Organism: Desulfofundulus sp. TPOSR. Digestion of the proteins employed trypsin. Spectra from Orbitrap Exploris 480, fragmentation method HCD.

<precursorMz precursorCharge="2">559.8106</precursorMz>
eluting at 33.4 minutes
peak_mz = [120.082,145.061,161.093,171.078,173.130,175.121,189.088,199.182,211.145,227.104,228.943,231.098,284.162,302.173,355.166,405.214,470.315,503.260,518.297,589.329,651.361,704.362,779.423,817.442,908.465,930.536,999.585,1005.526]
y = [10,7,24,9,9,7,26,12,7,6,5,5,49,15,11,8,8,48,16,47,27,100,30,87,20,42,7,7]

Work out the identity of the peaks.
y3 +RET at 405.21 | y4 +I at 518.30 | y5 +A at 589.33 | y6 +D at 704.36 | y7 +L at 817.44 | y8 +L at 930.54 | b2 +TS at 189.09 | b3 +L at 302.17 | y2-H2O at 231.10 | b2-H2O at 171.08 | b3-H2O at 284.16 | a2 at 161.09

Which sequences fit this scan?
{"TSLLDAIRET": "99%"}

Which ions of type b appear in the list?
b2 and b3.